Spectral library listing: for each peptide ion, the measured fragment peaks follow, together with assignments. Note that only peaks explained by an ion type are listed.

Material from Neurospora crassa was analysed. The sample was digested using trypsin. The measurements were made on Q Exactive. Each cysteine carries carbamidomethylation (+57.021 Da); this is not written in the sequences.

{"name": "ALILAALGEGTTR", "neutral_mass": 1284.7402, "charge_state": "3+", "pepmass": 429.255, "mzs": [102.056, 141.066, 157.134, 158.093, 159.077, 171.114, 175.120, 185.129, 187.072, 199.181, 227.176, 256.166, 259.141, 276.167, 298.213, 369.250, 377.216, 411.296, 416.226, 417.212, 434.237, 482.334, 563.280, 602.291, 620.301, 733.387, 804.422, 875.459], "intensities": [30, 15, 88, 9, 21, 6, 42, 64, 16, 37, 26, 35, 15, 15, 38, 31, 11, 8, 13, 7, 98, 11, 26, 18, 100, 14, 16, 25], "annotation": ["imm E", "int(GT-H2O)", "a2", "y1-NH3", "int(GT)", "int(LG)", "y1", "b2", "int(GE)", "int(LI-CO)", "int(LI)", "int(LAA)", "y2-NH3", "y2", "b3", "int(ILAA)", "y3", "b4", "y4-H2O", "y4-NH3", "y4", "b5", "y5", "y6-H2O", "y6", "y7", "y8", "y9"]}
Estimated confidence: near certain

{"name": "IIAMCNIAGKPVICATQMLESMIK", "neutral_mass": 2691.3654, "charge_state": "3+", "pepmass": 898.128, "mzs": [104.054, 129.103, 130.087, 133.044, 147.113, 169.134, 175.090, 185.129, 186.124, 197.129, 199.181, 200.140, 203.086, 217.081, 227.176, 228.135, 230.114, 232.076, 257.162, 260.198, 274.122, 275.082, 292.079, 298.213, 310.212, 363.117, 388.166, 391.240, 406.122, 459.202, 477.161, 478.266, 607.313, 686.299, 703.328, 720.398, 851.437, 962.479, 979.496, 1080.546, 1151.585, 1311.611, 1424.701, 1620.820], "intensities": [10, 51, 10, 18, 16, 17, 8, 9, 20, 21, 100, 9, 7, 6, 75, 10, 5, 6, 7, 13, 5, 31, 12, 49, 9, 9, 19, 5, 12, 8, 8, 18, 12, 5, 6, 14, 13, 5, 7, 10, 10, 13, 8, 15], "annotation": ["imm M", "y1-H2O", "y1-NH3", "imm C(cam)", "y1", "int(PV-CO)", "int(AM-CO)", "int(IA)", "int(GK)", "int(PV)", "a2", "int(NI-CO)", "int(AM)", "int(ES)", "b2", "int(NI)", "int(TQ)", "int(CA)", "int(AGK)", "y2", "int(IC)", "int(CN)", "int(MC)", "b3", "int(PVI)", "int(AMC)", "int(CNI)", "y3", "int(MCN)", "int(CNIA)", "int(AMCN)", "y4", "y5", "b6-NH3", "b6", "y6", "y7", "y8-NH3", "y8", "y9", "y10", "y11", "y12", "y14"]}
Estimated confidence: near certain

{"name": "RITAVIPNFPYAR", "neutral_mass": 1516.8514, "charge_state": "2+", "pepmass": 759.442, "mzs": [112.087, 120.081, 136.076, 157.108, 158.093, 175.120, 489.250, 506.273, 524.321, 541.346, 626.435, 637.407, 654.432, 750.923, 864.437, 865.523, 977.523, 984.601, 1012.596, 1076.590, 1248.680, 1361.764], "intensities": [20, 47, 37, 20, 17, 100, 21, 13, 20, 14, 17, 13, 45, 77, 52, 22, 17, 33, 21, 16, 25, 23], "annotation": ["imm R-NH3", "imm F", "imm Y", "y1-H2O", "y1-NH3", "y1", "y4-NH3", "y4", "b5-NH3", "b5", "a6", "b6-NH3", "b6", "precursor-NH3++", "y7", "b8", "y8", "a9", "b9", "y9", "y11", "y12"]}
Estimated confidence: very likely

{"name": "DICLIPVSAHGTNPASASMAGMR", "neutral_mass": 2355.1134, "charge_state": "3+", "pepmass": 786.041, "mzs": [110.072, 133.043, 169.134, 175.120, 183.150, 195.089, 197.129, 201.124, 211.145, 229.119, 246.126, 266.151, 274.123, 284.162, 296.136, 355.198, 363.181, 387.207, 389.150, 410.177, 434.218, 474.240, 492.254, 502.235, 549.278, 652.289, 685.309, 685.807, 694.313, 723.328, 773.353, 810.359, 862.406, 871.412, 927.950, 978.451, 1092.489, 1193.545, 1250.563, 1387.629], "intensities": [28, 60, 17, 14, 48, 9, 10, 71, 21, 24, 42, 6, 41, 15, 8, 10, 6, 11, 100, 7, 7, 6, 13, 29, 5, 9, 6, 6, 22, 9, 9, 18, 11, 46, 8, 55, 16, 11, 50, 13], "annotation": ["imm H", "imm C(cam)", "int(PV-CO)", "y1", "int(IP-CO)", "int(HG)", "int(PV)", "a2", "int(IP)", "b2", "int(IC-CO)", "int(PVS-H2O)", "int(IC)", "int(PVS)", "int(SAH)", "int(PVSA)", "y3", "int(ICL)", "b3", "int(HGTN)", "y4", "a4", "int(PVSAH)", "b4", "int(PVSAHG)", "y6", "y14-H2O++", "y14-NH3++", "y14++", "y7", "y16++", "y8", "y18-H2O++", "y18++", "y19++", "y10", "y11", "y12", "y13", "y14"]}
Estimated confidence: near certain